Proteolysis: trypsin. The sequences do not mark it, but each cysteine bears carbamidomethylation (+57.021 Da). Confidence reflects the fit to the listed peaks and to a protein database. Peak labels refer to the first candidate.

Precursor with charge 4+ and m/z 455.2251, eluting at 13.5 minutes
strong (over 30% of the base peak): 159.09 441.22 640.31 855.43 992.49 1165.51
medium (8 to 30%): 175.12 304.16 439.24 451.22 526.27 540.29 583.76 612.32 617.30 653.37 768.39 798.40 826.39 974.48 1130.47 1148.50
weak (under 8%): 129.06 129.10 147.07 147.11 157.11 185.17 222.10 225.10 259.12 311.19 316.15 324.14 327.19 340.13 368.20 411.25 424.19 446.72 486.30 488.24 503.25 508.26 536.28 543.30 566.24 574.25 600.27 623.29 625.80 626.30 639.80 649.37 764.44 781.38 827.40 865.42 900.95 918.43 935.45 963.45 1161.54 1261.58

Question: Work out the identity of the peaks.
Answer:
175.12: y1
304.16: y2
441.22: y3
540.29: y4
653.37: y5
327.19: y5^2
855.43: y7
992.49: y8
368.20: b4
439.24: b5
526.27: b6
640.31: b7
826.39: b8
963.45: b9
1165.51: b11
639.80: b12^2
157.11: y1-18
424.19: y3-17
974.48: y8-18
1161.54: y9-17
508.26: b6-18
623.29: b7-17
574.25: b11-18^2
1261.58: b12-17
411.25: a5
612.32: a7
798.40: a8
935.45: a9
225.10: int HS
316.15: int SDL
324.14: int WH
340.13: int HSD
159.09: W immonium

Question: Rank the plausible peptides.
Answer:
1. RPGGASNWHSDLVHER	99%

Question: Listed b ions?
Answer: b4, b5, b6, b7, b8, b9, b11 and b12.